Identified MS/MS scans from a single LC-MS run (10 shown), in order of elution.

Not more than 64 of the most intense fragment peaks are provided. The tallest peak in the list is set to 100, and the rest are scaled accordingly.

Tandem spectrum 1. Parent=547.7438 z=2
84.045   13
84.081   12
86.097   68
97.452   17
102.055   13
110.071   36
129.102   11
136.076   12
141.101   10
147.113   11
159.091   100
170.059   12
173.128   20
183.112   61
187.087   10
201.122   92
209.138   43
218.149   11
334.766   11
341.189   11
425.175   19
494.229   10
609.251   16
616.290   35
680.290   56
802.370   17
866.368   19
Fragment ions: 147.11 [y1 +K], 218.15 [y2 +A], 494.23 [y4 +M[Oxidation]E], 609.25 [y5 +D], 680.29 [y6 +A], 866.37 [y7 +W], 129.10 [y1-H2O], 616.29 [y6-CH4SO], 802.37 [y7-CH4SO], 425.18 [y7-NH3²⁺], 102.06 [a1], 201.12 [a2], 84.05 [Imm-E-H2O], 84.08 [Imm-K-NH3], 159.09 [Imm-W]
Peptide candidates:
- EVWADM[Oxidation]EAK 0.99
Chemical formula: C47H71N11O17S
Matched intensity: 58%
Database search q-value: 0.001

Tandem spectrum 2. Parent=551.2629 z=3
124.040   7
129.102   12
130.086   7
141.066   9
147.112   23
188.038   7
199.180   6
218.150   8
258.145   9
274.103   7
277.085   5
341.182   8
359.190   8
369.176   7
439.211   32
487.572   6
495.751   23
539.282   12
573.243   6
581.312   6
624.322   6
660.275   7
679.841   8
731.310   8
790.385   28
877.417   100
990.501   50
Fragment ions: 147.11 [y1 +K], 218.15 [y2 +A], 539.28 [y5 +SYA], 790.39 [y8 +GGH], 877.42 [y9 +S], 439.21 [y9²⁺], 990.50 [y10 +I], 495.75 [y10²⁺], 624.32 [y13²⁺ +SGI], 129.10 [y1-H2O], 130.09 [y1-NH3], 679.84 [y14-H2O²⁺], 258.15 [internal-SGI], 274.10 [internal-ESG], 277.09 [internal-M[Oxidation]E]
Peptide candidates:
- AGM[Oxidation]ESGIISGGHSYAAK 0.90
Chemical formula: C69H110N20O25S
Matched intensity: 80%
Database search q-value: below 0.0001
Protein: Peptidase M16C associated domain-containing protein (CHLRE_01g020918v5, A0A2K3E651)
Protein's organism: Chlamydomonas reinhardtii

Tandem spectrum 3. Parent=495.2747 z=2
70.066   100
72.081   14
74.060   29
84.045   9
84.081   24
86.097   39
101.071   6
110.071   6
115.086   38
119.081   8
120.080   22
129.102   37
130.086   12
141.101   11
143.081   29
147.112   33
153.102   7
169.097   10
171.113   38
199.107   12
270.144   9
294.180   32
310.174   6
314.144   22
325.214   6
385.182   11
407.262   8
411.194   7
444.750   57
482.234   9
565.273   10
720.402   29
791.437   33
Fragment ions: 147.11 [y1 +K], 294.18 [y2 +F], 407.26 [y3 +I], 720.40 [y6 +NQA], 791.44 [y7 +A], 444.75 [y8²⁺ +P], 199.11 [b2 +TP], 270.14 [b3 +A], 129.10 [y1-H2O], 130.09 [y1-NH3], 565.27 [b6-H2O], 74.06 [a1], 171.11 [a2], 141.10 [internal-PA-CO], 169.10 [internal-PA], 314.14 [internal-ANQ], 385.18 [internal-ANQA], 411.19 [internal-PANQ], 482.23 [internal-PANQA], 70.07 [Imm-P], 84.05 [Imm-Q-NH3], 84.08 [Imm-K-NH3], 86.10 [Imm-L/I], 101.07 [Imm-Q], 120.08 [Imm-F]
Peptide candidates:
- TPANQAIFK 0.99
Chemical formula: C45H72N12O13
Matched intensity: 84%
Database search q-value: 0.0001
Protein: aspartate--tRNA ligase (CHLRE_06g279150v5, A8J1X8)
Protein's organism: Chlamydomonas reinhardtii

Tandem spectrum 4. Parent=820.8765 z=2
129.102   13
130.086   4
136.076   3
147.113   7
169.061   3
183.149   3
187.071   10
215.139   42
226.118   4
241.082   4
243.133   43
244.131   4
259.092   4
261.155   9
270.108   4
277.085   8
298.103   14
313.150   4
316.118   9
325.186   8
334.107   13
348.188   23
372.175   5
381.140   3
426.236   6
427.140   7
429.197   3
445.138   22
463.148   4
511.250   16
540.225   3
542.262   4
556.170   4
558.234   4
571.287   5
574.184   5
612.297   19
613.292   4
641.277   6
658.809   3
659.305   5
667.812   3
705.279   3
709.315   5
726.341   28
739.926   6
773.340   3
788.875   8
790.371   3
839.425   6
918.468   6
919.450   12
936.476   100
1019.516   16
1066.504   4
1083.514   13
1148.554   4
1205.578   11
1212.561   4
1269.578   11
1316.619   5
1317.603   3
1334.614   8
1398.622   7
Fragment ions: 147.11 [y1 +K], 261.16 [y2 +N], 348.19 [y3 +S], 511.25 [y4 +Y], 612.30 [y5 +T], 726.34 [y6 +N], 839.43 [y7 +L], 936.48 [y8 +P], 1083.51 [y9 +M[Oxidation]], 542.26 [y9²⁺], 1212.56 [y10 +E], 1269.58 [y11 +G], 1398.62 [y12 +E], 243.13 [b2 +LE], 372.18 [b3 +E], 429.20 [b4 +G], 558.23 [b5 +E], 705.28 [b6 +M[Oxidation]], 129.10 [y1-H2O], 130.09 [y1-NH3], 244.13 [y2-NH3], 709.32 [y6-NH3], 918.47 [y8-H2O], 919.45 [y8-NH3], 1019.52 [y9-CH4SO], 1148.55 [y10-CH4SO], 1205.58 [y11-CH4SO], 1334.61 [y12-CH4SO], 540.23 [b5-H2O], 641.28 [b6-CH4SO], 1066.50 [b10-CH4SO], 215.14 [a2], 788.88 [precursor-CH4SO²⁺], 169.06 [internal-EG-H2O], 187.07 [internal-EG], 241.08 [internal-EE-H2O], 259.09 [internal-EE], 277.09 [internal-EM[Oxidation]], 325.19 [internal-PLN], 334.11 [internal-GEM[Oxidation]], 426.24 [internal-PLNT], 463.15 [internal-EGEM[Oxidation]], 136.08 [Imm-Y]
Peptide candidates:
- LEEGEM[Oxidation]PLNTYSNK 0.99
Chemical formula: C69H109N17O27S
Matched intensity: 81%
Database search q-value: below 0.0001

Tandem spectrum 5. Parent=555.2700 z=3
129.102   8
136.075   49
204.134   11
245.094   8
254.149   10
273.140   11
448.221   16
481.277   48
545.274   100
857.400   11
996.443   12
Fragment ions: 204.13 [y2 +GK], 448.22 [y4 +PM[Oxidation]], 545.27 [y5 +P], 273.14 [y5²⁺], 857.40 [b8], 129.10 [y1-H2O], 481.28 [y5-CH4SO], 254.15 [b3-H2O], 245.09 [internal-PM[Oxidation]], 136.08 [Imm-Y]
Peptide candidates:
- ATVENNLDYVPPM[Oxidation]GK 0.90
Chemical formula: C72H114N18O25S
Matched intensity: 96%
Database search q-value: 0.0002
Protein: Branched-chain-amino-acid aminotransferase (CHLRE_05g245900v5, A0A2K3DS60)
Protein's organism: Chlamydomonas reinhardtii

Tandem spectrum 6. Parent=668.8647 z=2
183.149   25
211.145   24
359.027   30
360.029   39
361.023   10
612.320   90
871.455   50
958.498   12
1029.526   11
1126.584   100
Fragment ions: 871.46 [y9], 958.50 [y10 +S], 1029.53 [y11 +A], 1126.58 [y12 +P], 612.32 [y13²⁺ +P], 211.15 [b2 +LP], 183.15 [a2]
Peptide candidates:
- LPPASPGSAAEALR 0.90
Chemical formula: C58H97N17O19
Matched intensity: 80%
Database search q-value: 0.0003
Protein: Uncharacterized protein (CHLRE_03g200207v5, A0A2K3DZK6)
Protein's organism: Chlamydomonas reinhardtii

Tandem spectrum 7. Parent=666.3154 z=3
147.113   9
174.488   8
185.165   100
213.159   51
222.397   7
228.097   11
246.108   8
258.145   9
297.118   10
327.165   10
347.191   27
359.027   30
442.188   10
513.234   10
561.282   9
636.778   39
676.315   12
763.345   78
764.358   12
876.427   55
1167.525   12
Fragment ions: 147.11 [y1 +K], 347.19 [y3 +AE], 561.28 [y5 +DV], 676.32 [y6 +D], 763.35 [y7 +S], 876.43 [y8 +L], 1167.53 [y11 +GSM[Oxidation]], 213.16 [b2 +LV], 258.15 [y2-H2O], 185.17 [a2], 228.10 [internal-SGT-H2O], 246.11 [internal-SGT]
Peptide candidates:
- LVSGTVDASGSM[Oxidation]LSDDVAEK 0.90
Chemical formula: C81H137N21O35S
Matched intensity: 74%
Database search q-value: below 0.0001
Protein: Ferredoxin (FDX4, Q2HZ23)
Protein's organism: Chlamydomonas reinhardtii

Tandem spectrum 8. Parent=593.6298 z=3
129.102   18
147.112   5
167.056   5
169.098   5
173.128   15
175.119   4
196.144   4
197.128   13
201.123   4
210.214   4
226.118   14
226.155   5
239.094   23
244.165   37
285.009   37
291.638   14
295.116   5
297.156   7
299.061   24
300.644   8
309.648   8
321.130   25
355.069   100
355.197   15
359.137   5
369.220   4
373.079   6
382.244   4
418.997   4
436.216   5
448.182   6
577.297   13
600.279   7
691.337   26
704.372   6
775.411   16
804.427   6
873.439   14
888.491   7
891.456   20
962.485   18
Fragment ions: 147.11 [y1 +K], 244.17 [y2 +P], 577.30 [y5 +GFE], 691.34 [y6 +N], 804.43 [y7 +L], 891.46 [y8 +S], 962.49 [y9 +A], 129.10 [y1-H2O], 226.16 [y2-H2O], 355.20 [y3-H2O], 873.44 [y8-H2O], 600.28 [b5-H2O], 448.18 [internal-QTM[Oxidation]A]
Peptide candidates:
- QIQTM[Oxidation]AQASLNGFEPK 0.90
Chemical formula: C76H123N21O26S
Matched intensity: 34%
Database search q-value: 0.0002

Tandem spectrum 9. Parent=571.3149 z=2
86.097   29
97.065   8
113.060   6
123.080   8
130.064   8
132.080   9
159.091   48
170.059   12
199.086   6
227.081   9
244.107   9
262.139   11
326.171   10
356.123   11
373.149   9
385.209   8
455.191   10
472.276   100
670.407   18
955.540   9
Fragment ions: 262.14 [y2 +DK], 472.28 [y4 +PL], 670.41 [y6 +VV], 955.54 [y9 +GEV], 244.11 [b2 +WG], 373.15 [b3 +E], 326.17 [internal-PLD], 385.21 [internal-GEVV], 86.10 [Imm-L/I], 159.09 [Imm-W]
Peptide candidates:
- WGEVVVPLDK 0.99
Chemical formula: C54H84N12O15
Matched intensity: 74%
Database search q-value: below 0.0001
Protein: CBM20 domain-containing protein (CHLRE_17g719900v5, A0A2K3CQ83)
Protein's organism: Chlamydomonas reinhardtii

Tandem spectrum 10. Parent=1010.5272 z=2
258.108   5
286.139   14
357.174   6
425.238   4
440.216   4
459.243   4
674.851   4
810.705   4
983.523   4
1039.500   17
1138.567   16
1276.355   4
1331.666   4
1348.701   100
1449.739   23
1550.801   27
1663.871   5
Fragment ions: 459.24 [y3 +HFR], 1039.50 [y8], 1138.57 [y9 +V], 1348.70 [y11 +PI], 674.85 [y11²⁺], 1449.74 [y12 +T], 1550.80 [y13 +T], 1663.87 [y14 +L], 286.14 [b3 +VAD], 357.17 [b4 +A], 1331.67 [y11-NH3], 258.11 [internal-ADA]
Peptide candidates:
- VADALTTPIVQTSTYHFR 0.90
Chemical formula: C91H142N24O28
Matched intensity: 92%
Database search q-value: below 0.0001
Protein: plant cystathionine gamma-synthase (CHLRE_03g144627v5, A8J355)
Protein's organism: Chlamydomonas reinhardtii

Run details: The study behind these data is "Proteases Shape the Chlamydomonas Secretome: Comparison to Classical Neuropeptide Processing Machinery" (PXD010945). The origin of the sample is Chlamydomonas reinhardtii. Recorded for this sample: material: soluble secretome of mating gametes; extract: SDS-PAGE gel slice, tryptic digest. Digest: trypsin. Data acquired on Orbitrap Fusion.